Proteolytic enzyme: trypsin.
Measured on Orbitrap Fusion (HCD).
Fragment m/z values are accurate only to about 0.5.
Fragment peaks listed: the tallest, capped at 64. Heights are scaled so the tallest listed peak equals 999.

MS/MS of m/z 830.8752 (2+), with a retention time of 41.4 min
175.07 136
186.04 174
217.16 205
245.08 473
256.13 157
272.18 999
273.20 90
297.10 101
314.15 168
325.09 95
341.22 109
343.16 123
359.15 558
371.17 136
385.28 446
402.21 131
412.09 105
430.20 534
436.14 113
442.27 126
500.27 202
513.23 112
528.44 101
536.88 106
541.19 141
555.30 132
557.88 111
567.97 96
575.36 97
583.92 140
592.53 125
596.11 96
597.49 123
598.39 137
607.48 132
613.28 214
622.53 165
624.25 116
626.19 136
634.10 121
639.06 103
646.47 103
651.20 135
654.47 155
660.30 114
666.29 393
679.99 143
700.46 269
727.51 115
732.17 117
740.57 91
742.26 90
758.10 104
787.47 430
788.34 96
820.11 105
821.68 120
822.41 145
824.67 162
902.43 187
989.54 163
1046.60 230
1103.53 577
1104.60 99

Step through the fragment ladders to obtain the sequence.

Precursor record: m/z 830.8752 | charge 2+ | neutral mass 1659.736 Da.

y series (read from the C-terminus; start 19.018, water plus a proton):
y1 175.07: +156.05 = R
y2 272.18: +97.11 = P
y3 385.28: +113.10 = L/I
y4 500.27: +114.99 = D
y5 613.28: +113.01 = L/I
y6 700.46: +87.18 = S
y7 787.47: +87.01 = S
y8 902.43: +114.96 = D
y9 989.54: +87.11 = S
y10 1046.60: +57.06 = G
y11 1103.53: +56.93 = G
Taking the last y ion from MH+ leaves 557.21 = unidentified residues

b series, N-terminal residue first, counted from a proton (1.007):
b2 245.08: +244.07 = maybe D + E, or F + P, or L/I + M, or M(+15.99) + P; order not shown
b3 359.15: +114.07 = N
b4 430.20: +71.05 = A

Given the precursor mass, the b ion at 430.20 and the y ion at 1103.53 break bonds that are 128.02 apart: K/Q

Partial sequence: [gap 244.07]NA(K/Q)GGSDSSLDLPR. Any L could be I.

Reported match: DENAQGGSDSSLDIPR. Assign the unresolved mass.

DE weighs 244.070, for the gap of 244.07.
The peptide's calculated mass is 1659.734 Da.

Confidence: very strong, 99%
Labelled peaks:
mz,ion
175.07,y1+
272.18,y2+
385.28,y3+
500.27,y4+
613.28,y5+
700.46,y6+
787.47,y7+
902.43,y8+
989.54,y9+
1046.60,y10+
1103.53,y11+
245.08,b2+
359.15,b3+
430.20,b4+
341.22,b3-H2O+
412.09,b4-H2O+
541.19,b5-NH3+
742.26,b8-NH3+
217.16,a2+
402.21,a4+
788.34,y7+ 13C
1104.60,y11+ 13C